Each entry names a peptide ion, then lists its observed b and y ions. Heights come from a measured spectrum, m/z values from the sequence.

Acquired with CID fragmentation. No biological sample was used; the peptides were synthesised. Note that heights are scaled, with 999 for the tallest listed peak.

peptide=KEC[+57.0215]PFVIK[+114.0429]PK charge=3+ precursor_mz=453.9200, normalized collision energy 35
147.11 10 y1
209.59 10 b3++
243.66 100 y3++
244.17 390 y2
258.14 20 b2
300.20 390 y4++
331.65 470 b5++
349.73 130 y5++
381.19 529 b6++
418.18 60 b3
423.27 40 y6++
437.73 190 b7++
471.79 40 y7++
486.30 400 y3
515.23 110 b4
551.81 30 y8++
558.80 290 b8++
599.39 999 y4
607.32 30 b9++
616.33 20 y9++
662.30 430 b5
698.46 200 y5
761.37 360 b6
874.45 110 b7

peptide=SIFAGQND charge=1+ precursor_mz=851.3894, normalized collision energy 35
348.19 50 b3
376.15 60 y3
419.23 80 b4
433.17 140 y4
476.25 40 b5
504.20 290 y5
604.31 310 b6
651.27 999 y6
718.35 280 b7

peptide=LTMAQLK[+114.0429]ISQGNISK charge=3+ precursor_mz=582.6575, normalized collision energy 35
215.14 140 b2
234.14 40 y2
323.68 10 y6++
347.23 20 y3
367.20 60 y7++
417.22 30 b4
423.74 100 y8++
450.75 60 b7++
461.27 30 y4
507.29 70 b8++
518.29 170 y5
544.81 140 y9++
545.28 180 b5
550.81 60 b9++
601.35 130 y10++
614.84 30 b10++
646.35 130 y6
658.36 90 b6
665.38 60 y11++
700.90 380 y12++
733.38 300 y7
756.91 60 b13++
766.42 999 y13++
800.43 30 b14++
816.94 340 y14++
846.47 150 y8
900.50 50 b7
1013.58 30 b8

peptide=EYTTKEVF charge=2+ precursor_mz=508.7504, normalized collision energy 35
166.09 999 y1
265.15 255 y2
293.11 85 b2
362.70 106 y6++
376.68 106 b6++
394.16 85 b3
426.21 213 b7++
444.23 42 y7++
495.21 42 b4
522.29 170 y4
623.30 191 b5
724.39 255 y6
752.35 42 b6
851.41 340 b7

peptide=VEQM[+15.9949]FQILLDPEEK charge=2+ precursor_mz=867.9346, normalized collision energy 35
276.16 60 y2
357.18 20 b3
405.20 20 y3
502.25 999 y4
504.21 50 b4
617.28 889 y5
651.28 60 b5
730.36 390 y6
753.88 360 y12++
779.34 130 b6
818.40 20 y13++
843.45 559 y7
892.42 270 b7
956.53 200 y8
1005.51 340 b8
1084.59 150 y9
1118.59 679 b9
1231.66 150 y10
1233.62 509 b10
1378.69 80 y11
1459.71 30 b12
1506.75 20 y12
1588.76 30 b13

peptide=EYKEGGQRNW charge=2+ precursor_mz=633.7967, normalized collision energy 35
205.10 60 y1
293.11 30 b2
304.14 30 b5++
319.14 40 y2
359.17 20 y6++
421.21 60 b3
423.70 20 y7++
474.73 30 b8++
475.24 150 y3
487.74 859 y8++
531.75 659 b9++
550.25 170 b4
569.28 999 y9++
603.30 160 y4
607.27 300 b5
660.32 140 y5
717.34 819 y6
792.35 30 b7
846.39 759 y7
948.45 40 b8
974.48 50 y8
1062.50 20 b9
1137.54 20 y9

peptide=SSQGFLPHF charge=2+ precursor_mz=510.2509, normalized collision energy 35
166.09 190 y1
175.07 50 b2
257.14 20 y4++
303.13 400 b3
360.15 130 b4
400.20 609 y3
423.22 999 y7++
427.71 270 b8++
466.73 120 y8++
620.30 260 b6
660.35 180 y5
717.37 719 y6
845.43 70 y7
854.42 170 b8

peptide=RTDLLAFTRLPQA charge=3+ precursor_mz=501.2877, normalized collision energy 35
187.10 21 b3++
218.11 21 y2
243.64 21 b4++
300.18 54 b5++
315.17 516 y3
335.70 161 b6++
343.20 54 y6++
373.18 32 b3
409.23 172 b7++
416.74 279 y7++
428.25 161 y4
452.26 97 y8++
459.76 172 b8++
486.27 279 b4
508.80 11 y9++
537.81 440 b9++
565.34 21 y10++
584.35 75 y5
594.35 999 b10++
599.35 140 b5
622.85 11 y11++
642.87 32 b11++
670.39 215 b6
673.38 54 y12++
685.40 440 y6
706.90 451 b12++
817.46 32 b7
832.47 54 y7
903.50 32 y8

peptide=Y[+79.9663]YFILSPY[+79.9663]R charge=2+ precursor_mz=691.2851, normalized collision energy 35
301.62 30 y4++
358.16 150 y5++
407.10 190 b2
414.70 20 y6++
418.15 140 y2
488.24 320 y7++
515.20 410 y3
554.17 390 b3
569.77 330 y8++
602.23 979 y4
667.25 999 b4
715.32 290 y5
780.34 490 b5
828.40 340 y6
867.37 240 b6
964.42 170 b7
975.47 230 y7
1138.53 519 y8
1207.45 220 b8

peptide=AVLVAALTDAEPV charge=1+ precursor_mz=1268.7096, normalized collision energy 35
525.34 10 b6
638.42 40 b7
739.47 40 b8
854.50 70 b9
925.54 150 b10
1054.58 999 b11
1151.63 30 b12

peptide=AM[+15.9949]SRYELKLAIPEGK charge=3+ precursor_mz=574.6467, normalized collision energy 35
204.13 216 y2
313.14 13 b5++
364.22 27 y7++
377.66 13 b6++
428.27 108 y8++
430.23 486 y4
434.21 27 b7++
462.21 27 b4
484.81 500 y9++
498.25 135 b8++
543.31 216 y5
554.79 324 b9++
590.31 95 b10++
614.35 554 y6
625.28 27 b5
646.86 162 b11++
695.38 27 b12++
708.91 27 y12++
727.43 891 y7
752.43 54 y13++
754.32 648 b6
759.90 999 b13++
788.41 67 b14++
855.53 40 y8
867.40 621 b7
995.50 108 b8
1292.70 13 b11

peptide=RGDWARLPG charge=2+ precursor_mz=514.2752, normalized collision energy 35
173.09 140 y2
214.13 30 b2
257.16 100 y5++
258.12 10 b4++
286.18 50 y3
293.64 10 b5++
329.16 909 b3
350.20 30 y6++
371.69 899 b6++
407.71 10 y7++
428.23 220 b7++
442.28 30 y4
476.76 90 b8++
586.27 80 b5
699.39 999 y6
742.37 30 b6
814.42 40 y7
871.44 120 y8